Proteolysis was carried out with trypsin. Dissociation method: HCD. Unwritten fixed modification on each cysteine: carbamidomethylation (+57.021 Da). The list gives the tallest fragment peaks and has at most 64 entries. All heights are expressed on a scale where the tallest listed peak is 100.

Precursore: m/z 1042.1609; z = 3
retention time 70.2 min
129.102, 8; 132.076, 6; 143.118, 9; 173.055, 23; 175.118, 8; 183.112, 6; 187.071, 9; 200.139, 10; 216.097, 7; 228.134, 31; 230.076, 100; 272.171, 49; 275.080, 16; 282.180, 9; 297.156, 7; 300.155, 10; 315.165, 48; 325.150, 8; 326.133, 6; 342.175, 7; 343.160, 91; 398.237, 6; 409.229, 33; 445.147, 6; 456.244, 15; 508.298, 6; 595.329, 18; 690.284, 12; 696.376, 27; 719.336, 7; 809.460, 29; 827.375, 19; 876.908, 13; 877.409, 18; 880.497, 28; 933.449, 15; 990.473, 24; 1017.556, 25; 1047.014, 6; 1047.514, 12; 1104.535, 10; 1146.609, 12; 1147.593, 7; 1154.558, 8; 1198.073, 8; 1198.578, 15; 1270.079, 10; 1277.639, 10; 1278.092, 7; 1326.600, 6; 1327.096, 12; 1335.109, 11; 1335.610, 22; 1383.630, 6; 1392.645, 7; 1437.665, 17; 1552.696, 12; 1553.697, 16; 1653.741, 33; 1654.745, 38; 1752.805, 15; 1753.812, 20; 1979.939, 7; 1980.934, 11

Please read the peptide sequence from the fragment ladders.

At charge 3+, a precursor m/z of 1042.1609 gives a neutral mass of 3123.461 Da.

y ions: C-terminus first, starting mass water plus a proton (19.018):
y1 175.118: +156.100 = R
y2 272.171: +97.053 = P
y3 409.229: +137.058 = H
y4 508.298: +99.069 = V
y5 595.329: +87.031 = S
y6 696.376: +101.047 = T
y7 809.460: +113.084 = L/I
y8 880.497: +71.037 = A
y9 1017.556: +137.059 = H
y11 1277.639: +260.083 = a gap consistent with E + M
y12 1437.665: +160.026 = C(+57.02)
y13 1552.696: +115.031 = D
y14 1653.741: +101.045 = T
y15 1752.805: +99.064 = V
y17 1979.939: +227.134 = a gap consistent with A + R, or L/I + N, or Q + V
MH+ minus the last y ion: 1144.53 = an unresolved gap

b ladder (N-terminus first), start = proton (1.007):
b? 173.055: +172.048 = a gap consistent with D + G
b? 230.076: +57.021 = G
b? 343.160: +113.084 = L/I
b? 456.244: +113.084 = L/I

The complement of y 1979.939 lies 689.29 from b 456.244: an unresolved gap

These steps get as far as [gap 172.048]GLL[gap 689.29][gap 227.134]VTDC[gap 260.083]HALTSVHPR, leaving the gaps open. Any L could be I.

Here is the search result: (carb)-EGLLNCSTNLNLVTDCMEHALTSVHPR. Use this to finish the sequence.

(carb)-E weighs 172.048, for the gap of 172.048.
NC(cam)STNL weighs 689.280, for the gap of 689.29.
NL weighs 227.127, for the gap of 227.134.
ME weighs 260.083, for the gap of 260.083.
Total: 3123.454 Da calculated, 3123.461 Da from the precursor.

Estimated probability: 0.99
Peak assignments: 173.055 b1, 175.118 y1, 200.139 int(LN-CO), 216.097 int(TN), 228.134 int(LN), 230.076 b2, 272.171 y2, 275.080 int(NC), 315.165 a3, 325.150 b3-H2O, 342.175 int(NLN), 343.160 b3, 398.237 int(GLLN), 409.229 y3, 456.244 b4, 508.298 y4, 595.329 y5, 696.376 y6, 719.336 y12 2+, 809.460 y7, 827.375 y14 2+, 876.908 y15 2+, 877.409 y15 2+ isotope, 880.497 y8, 933.449 y16 2+, 990.473 y17 2+, 1017.556 y9, 1047.014 y18 2+, 1047.514 y18 2+ isotope, 1154.558 y20 2+, 1198.073 y21 2+, 1198.578 y21 2+ isotope, 1277.639 y11, 1278.092 y22 2+, 1326.600 y23-NH3 2+, 1327.096 y23-NH3 2+ isotope, 1335.109 y23 2+, 1335.610 y23 2+ isotope, 1437.665 y12, 1552.696 y13, 1553.697 y13 isotope, 1653.741 y14, 1654.745 y14 isotope, 1752.805 y15, 1753.812 y15 isotope, 1979.939 y17, 1980.934 y17 isotope